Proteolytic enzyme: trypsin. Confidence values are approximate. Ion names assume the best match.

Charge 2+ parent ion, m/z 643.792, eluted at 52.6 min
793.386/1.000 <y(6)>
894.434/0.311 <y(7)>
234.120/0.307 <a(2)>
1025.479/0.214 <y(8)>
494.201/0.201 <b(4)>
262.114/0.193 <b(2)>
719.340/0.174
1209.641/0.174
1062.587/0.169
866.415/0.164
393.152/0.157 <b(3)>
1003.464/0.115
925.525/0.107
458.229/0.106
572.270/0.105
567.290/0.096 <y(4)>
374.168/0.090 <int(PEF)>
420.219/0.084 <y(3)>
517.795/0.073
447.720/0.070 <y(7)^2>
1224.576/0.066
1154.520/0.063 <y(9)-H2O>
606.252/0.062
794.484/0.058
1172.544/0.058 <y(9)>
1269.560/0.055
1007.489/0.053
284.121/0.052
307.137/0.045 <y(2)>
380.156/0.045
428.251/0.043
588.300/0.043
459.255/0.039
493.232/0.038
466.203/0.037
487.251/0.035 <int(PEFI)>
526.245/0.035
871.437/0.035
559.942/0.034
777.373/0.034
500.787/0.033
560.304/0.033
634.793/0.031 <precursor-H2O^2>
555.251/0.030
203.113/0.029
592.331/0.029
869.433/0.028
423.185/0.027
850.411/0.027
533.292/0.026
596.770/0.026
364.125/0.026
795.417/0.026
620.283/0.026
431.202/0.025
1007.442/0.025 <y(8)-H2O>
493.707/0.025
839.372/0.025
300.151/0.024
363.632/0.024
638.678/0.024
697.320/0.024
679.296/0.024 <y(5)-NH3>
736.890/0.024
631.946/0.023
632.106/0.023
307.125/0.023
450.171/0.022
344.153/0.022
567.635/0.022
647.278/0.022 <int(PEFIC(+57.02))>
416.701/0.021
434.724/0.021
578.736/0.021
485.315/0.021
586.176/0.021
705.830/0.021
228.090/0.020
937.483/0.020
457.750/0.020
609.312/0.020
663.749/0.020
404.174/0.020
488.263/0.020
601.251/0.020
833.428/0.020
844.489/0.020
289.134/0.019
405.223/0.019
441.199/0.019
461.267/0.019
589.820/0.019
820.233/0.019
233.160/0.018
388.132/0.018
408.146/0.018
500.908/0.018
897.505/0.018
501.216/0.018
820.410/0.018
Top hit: (+57.02)-GFMTPEFIC(+57.02)K
Estimated confidence: probable, 90%
PTMs: carbamidomethylation on the N-terminus and carbamidomethylation on C9
Elemental formula: C58H87N13O16S2
Theoretical neutral mass: 1285.5835 Da
Intensity explained: 49%
Bond coverage: 7 of 9
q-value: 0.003
Neutral mass: 1285.569 Da
Residues whose order the peaks leave open: P5-E6, C9-K10